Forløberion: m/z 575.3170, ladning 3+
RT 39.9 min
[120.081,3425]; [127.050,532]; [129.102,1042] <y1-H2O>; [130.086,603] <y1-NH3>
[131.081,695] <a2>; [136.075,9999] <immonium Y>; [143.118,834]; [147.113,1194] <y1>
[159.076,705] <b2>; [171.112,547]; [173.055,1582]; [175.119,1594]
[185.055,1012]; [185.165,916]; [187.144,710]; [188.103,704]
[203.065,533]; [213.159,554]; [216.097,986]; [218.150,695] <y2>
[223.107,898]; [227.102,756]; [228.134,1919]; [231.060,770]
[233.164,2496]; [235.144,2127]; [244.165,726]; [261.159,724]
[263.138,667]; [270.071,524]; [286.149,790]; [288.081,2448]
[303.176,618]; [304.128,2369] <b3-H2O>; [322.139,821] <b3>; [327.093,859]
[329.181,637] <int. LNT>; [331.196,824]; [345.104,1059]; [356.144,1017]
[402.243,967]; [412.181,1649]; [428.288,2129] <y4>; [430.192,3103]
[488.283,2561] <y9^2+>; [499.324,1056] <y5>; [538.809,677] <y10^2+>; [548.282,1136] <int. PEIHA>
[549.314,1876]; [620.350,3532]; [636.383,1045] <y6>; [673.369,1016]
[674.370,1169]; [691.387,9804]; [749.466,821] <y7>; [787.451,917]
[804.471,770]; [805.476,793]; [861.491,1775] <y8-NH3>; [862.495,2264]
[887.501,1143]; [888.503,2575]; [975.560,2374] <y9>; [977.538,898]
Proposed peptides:
1) ASYVLNTPEIHAPLAK: 0.99
PTMs: none
Elemental formula: C79H126N20O23
Theoretical neutral mass: 1722.9305 Da
Mass error: -0.8 ppm
Explained intensity: 33%
Neutral mass: 1722.929 Da
Order not fixed by the main ion series: A1-S2, V4-N6, P8-E9, P13-L14

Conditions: Peptides were generated by digestion with trypsin. The fragmentation method was HCD, and the measurements were made on Q Exactive.